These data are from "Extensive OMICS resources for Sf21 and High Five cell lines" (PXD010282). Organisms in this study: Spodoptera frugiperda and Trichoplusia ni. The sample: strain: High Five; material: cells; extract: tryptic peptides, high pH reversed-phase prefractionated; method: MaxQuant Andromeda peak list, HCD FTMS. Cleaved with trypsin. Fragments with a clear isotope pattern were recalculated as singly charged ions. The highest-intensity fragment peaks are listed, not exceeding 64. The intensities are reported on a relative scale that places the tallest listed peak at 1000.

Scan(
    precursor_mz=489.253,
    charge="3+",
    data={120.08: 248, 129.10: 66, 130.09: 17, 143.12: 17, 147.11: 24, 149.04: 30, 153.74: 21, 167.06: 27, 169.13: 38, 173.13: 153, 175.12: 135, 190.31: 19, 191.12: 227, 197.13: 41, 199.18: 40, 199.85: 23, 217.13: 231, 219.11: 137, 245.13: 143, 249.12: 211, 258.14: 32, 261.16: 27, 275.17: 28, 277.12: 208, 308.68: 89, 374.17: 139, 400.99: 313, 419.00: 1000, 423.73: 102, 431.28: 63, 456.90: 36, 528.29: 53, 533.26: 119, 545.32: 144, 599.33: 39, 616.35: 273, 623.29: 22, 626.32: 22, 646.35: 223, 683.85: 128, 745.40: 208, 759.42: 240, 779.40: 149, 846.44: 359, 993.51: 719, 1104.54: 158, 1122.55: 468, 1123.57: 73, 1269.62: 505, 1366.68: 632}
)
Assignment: VPFEFTEANQKR
Certainty: very strong
Modifications: none
Matched intensity: 63%
Protein: NADH dehydrogenase [ubiquinone] flavoprotein 2, mitochondrial-like (LOC113497892, A0A7E5VZG6)
Protein positions: 44-55
Organism: Trichoplusia ni
Measured neutral mass: 1464.737 Da
Peaks accounted for: 120.08 imm(F); 169.13 a2; 175.12 y1; 197.13 b2; 217.13 PF-CO internal; 245.13 PF internal; 249.12 FT internal; 277.12 FE internal; 308.68 y5++; 374.17 PFE internal; 423.73 y7++; 431.28 y3; 528.29 y4-NH3; 545.32 y4; 599.33 y5-NH3; 616.35 y5; 683.85 y11++; 745.40 y6; 846.44 y7; 993.51 y8; 1104.54 y9-H2O; 1122.55 y9; 1269.62 y10; 1366.68 y11